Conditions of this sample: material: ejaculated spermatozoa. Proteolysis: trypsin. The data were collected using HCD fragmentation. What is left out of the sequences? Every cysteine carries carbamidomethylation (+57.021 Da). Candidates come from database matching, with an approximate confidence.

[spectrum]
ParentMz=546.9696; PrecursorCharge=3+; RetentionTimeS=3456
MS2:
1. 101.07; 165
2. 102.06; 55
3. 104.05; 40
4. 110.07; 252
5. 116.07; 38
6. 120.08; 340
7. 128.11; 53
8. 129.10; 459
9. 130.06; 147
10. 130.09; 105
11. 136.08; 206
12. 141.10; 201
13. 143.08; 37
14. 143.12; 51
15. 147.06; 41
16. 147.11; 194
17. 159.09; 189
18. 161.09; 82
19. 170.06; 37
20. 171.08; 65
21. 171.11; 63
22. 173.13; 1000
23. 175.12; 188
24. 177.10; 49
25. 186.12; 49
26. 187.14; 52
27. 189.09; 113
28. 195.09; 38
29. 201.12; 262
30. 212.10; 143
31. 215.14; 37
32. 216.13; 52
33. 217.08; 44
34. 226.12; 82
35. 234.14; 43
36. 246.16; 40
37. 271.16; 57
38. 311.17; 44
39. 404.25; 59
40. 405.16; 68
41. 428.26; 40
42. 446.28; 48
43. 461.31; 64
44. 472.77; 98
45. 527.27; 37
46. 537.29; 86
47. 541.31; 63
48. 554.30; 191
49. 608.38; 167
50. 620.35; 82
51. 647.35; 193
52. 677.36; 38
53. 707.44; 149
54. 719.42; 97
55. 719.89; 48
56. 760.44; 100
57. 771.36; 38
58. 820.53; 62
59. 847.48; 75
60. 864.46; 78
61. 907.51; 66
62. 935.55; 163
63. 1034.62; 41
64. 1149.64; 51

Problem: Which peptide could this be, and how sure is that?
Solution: {"TVTSTDVDIVFSKVK": "high"}

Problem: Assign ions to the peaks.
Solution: 120.08: immonium F; 129.10: y(1)-H2O; 130.09: y(1)-NH3; 147.11: y(1); 173.13: a(2); 201.12: b(2); 405.16: TSTD internal; 461.31: y(4); 608.38: y(5); 707.44: y(6); 719.89: y(13)^2; 820.53: y(7); 935.55: y(8); 1034.62: y(9); 1149.64: y(10)

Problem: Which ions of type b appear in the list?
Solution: b2.

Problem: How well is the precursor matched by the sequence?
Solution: theoretical_mz=546.9698; error=-0.4 ppm.

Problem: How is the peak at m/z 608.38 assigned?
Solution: Ion y(5) is the peak at m/z 608.38: the last 5 residues (FSKVK), charge 1+.